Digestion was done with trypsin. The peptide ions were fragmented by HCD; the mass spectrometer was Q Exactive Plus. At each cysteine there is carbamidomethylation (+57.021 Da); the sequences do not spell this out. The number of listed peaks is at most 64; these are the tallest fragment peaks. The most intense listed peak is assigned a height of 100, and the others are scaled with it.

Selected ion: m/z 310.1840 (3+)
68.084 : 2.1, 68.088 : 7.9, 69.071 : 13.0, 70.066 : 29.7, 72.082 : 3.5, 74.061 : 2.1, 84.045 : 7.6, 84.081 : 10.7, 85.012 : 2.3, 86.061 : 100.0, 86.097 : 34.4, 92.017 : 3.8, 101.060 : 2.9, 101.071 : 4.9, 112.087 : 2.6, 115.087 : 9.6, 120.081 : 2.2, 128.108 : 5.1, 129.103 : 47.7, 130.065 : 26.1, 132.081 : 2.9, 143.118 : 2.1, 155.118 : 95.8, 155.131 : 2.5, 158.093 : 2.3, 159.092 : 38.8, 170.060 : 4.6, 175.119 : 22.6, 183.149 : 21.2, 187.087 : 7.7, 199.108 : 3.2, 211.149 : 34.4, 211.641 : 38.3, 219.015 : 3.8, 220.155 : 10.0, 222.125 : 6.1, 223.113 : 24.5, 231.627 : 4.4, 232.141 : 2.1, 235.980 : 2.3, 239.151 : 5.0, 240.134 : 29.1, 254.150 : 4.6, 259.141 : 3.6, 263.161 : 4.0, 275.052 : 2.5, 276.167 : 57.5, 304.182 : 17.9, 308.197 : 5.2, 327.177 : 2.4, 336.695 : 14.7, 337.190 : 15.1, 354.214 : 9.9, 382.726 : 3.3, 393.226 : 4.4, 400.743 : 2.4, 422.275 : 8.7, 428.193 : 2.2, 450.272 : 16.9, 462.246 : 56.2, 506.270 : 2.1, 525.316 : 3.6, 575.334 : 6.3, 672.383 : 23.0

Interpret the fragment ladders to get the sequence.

Given a precursor m/z of 310.1840 and a charge of 3+, the neutral mass equals 927.530 Da.

The y ladder begins at 19.018 (water plus a proton) and is read from the C-terminus:
y1 175.119: +156.101 = R
y2 276.167: +101.048 = T
y3 462.246: +186.079 = W
y4 575.334: +113.088 = L/I
y5 672.383: +97.049 = P
MH+ minus the last y ion: 256.15 = a gap that could be K + Q

Sequence with mass gaps: <256.15>PLWTR. L = Leu or Ile.

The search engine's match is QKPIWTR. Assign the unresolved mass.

QK weighs 256.154, for the gap of 256.15.
Whole peptide: calculated 927.529 Da, measured 927.530.

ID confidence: firm, 99%
Peak annotations: {"y(1)": 175.119, "y(2)": 276.167, "y(3)": 462.246, "y(3)++": 231.627, "y(4)": 575.334, "y(5)": 672.383, "y(5)++": 336.695, "y(6)++": 400.743, "b(3)": 354.214, "y(1)-NH3": 158.093, "y(2)-NH3": 259.141, "y(3)-NH3++": 223.113, "b(2)-H2O": 239.151, "b(2)-NH3": 240.134, "b(3)-NH3": 337.190, "b(4)-NH3": 450.272, "a(1)": 101.071, "prec-H2O+++": 304.182, "internal KPIW": 525.316, "immonium P": 70.066, "immonium T": 74.061, "immonium Q-NH3": 84.045, "immonium K-NH3": 84.081, "immonium L/I": 86.097, "immonium R-NH3": 112.087, "immonium W": 159.092}